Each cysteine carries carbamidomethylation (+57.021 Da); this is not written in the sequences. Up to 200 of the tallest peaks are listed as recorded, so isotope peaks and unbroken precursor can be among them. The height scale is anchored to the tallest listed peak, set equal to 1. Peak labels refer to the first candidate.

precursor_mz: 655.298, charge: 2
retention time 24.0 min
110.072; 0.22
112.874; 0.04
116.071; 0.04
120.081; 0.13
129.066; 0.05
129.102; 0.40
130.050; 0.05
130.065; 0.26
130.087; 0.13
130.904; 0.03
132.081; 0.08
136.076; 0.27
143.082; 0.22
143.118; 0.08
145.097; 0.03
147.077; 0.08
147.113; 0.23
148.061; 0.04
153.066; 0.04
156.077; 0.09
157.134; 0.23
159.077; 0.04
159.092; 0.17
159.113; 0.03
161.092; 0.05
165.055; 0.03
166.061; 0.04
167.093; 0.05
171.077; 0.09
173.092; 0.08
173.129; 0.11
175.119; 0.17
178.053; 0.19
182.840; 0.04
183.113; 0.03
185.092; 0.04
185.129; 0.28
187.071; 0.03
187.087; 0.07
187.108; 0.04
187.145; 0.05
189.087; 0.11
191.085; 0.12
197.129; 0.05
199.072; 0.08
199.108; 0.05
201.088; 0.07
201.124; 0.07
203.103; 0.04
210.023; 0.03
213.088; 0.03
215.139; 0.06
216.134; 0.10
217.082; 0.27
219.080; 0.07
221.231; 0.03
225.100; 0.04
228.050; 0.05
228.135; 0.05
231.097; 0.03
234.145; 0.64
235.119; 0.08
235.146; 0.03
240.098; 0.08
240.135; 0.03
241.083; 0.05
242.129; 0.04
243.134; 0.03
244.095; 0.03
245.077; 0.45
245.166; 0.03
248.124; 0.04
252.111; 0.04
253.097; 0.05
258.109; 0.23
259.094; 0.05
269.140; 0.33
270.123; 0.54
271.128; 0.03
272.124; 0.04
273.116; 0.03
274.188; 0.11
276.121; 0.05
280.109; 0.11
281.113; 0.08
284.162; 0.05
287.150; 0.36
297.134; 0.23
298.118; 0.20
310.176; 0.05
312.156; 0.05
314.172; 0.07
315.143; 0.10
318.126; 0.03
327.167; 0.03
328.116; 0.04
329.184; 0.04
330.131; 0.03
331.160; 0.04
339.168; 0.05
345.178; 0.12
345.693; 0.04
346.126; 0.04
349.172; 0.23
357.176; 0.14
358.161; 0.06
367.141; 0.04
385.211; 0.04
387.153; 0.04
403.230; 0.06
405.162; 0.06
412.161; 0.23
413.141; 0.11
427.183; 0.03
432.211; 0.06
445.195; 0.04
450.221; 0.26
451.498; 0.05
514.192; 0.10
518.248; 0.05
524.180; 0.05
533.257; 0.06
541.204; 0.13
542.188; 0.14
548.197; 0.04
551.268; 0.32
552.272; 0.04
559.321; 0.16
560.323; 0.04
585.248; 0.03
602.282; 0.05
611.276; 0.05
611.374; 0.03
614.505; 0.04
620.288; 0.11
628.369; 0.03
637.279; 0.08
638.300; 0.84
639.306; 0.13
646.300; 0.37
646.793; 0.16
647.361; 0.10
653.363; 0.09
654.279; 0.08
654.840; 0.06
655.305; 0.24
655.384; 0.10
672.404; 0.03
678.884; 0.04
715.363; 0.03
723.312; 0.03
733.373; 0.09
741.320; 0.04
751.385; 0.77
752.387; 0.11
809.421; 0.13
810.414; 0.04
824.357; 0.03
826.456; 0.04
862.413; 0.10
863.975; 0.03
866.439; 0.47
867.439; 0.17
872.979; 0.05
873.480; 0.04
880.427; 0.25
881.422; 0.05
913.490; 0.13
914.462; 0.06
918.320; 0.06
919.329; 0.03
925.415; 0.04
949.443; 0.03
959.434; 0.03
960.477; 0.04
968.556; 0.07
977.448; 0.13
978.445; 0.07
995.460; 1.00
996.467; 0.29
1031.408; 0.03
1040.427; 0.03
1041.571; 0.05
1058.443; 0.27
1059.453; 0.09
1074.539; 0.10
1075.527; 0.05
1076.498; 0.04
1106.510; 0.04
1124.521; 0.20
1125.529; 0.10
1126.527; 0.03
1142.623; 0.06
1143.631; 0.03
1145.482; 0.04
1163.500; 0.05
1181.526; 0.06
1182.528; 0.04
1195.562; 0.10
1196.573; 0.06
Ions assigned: y1 at 147.113, y2 at 234.145, y3 at 349.172, y4 at 450.221, y5 at 551.268, y6 at 638.300, y7 at 751.385, y8 at 880.427, y9 at 995.460, y10 at 1181.526, b2 at 315.143, y1-18 at 129.102, y1-17 at 130.087, y2-18 at 216.134, y3-18 at 331.160, y4-18 at 432.211, y5-18 at 533.257, y6-18 at 620.288, y7-18 at 733.373, y8-18 at 862.413, y9-18 at 977.448, b2-18 at 297.134, b2-17 at 298.118, b3-18 at 412.161, b3-17 at 413.141, b4-18 at 541.204, b4-17 at 542.188, b6-18 at 741.320, b9-18 at 1058.443, b10-18 at 1145.482, a2 at 287.150, precursor-18^2+ at 646.300, internal-ST-28 at 161.092, internal-ST-18 at 171.077, internal-LS-28 at 173.129, internal-LS-18 at 183.113, internal-TT-18 at 185.092, internal-ST at 189.087, internal-TD-18 at 199.072, internal-LS at 201.124, internal-TT at 203.103, internal-EL-28 at 215.139, internal-TD at 217.082, internal-EL at 243.134, internal-N[Deamidated]E at 245.077, internal-N[Deamidated]EL at 358.161, internal-STTD at 405.162, internal-N[Deamidated]ELS at 445.195, imm(W) at 159.092, y2 M+1 at 235.146, y5 M+1 at 552.272, y6 M+1 at 639.306, y7 M+1 at 752.387, y9-18 M+1 at 978.445, y9 M+1 at 996.467, b9-18 M+1 at 1059.453, y10 M+1 at 1182.528
Shortlist:
* QWN[Deamidated]ELSTTDSK, almost certain, 99%
Elemental formula: C55H84N14O23
Bond coverage: 10 of 10
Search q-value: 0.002
Protein: Histone demethylase JHD2 (JHD2, P47156)
Taxon: Saccharomyces cerevisiae
Observed mass: 1308.581 Da
Order taken from the database: none

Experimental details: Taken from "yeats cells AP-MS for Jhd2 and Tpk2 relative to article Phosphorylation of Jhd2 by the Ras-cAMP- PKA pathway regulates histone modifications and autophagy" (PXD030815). The biological source of the sample is Saccharomyces cerevisiae. Conditions of this sample: material: affinity-purified protein complexes from cell lysate; medium: YPD rich medium; time: grown to OD600 1.0; extract: anti-FLAG or IgG bead affinity purification, on-bead trypsin digest. Digestion enzyme: trypsin. Instrument: Q Exactive HF, HCD.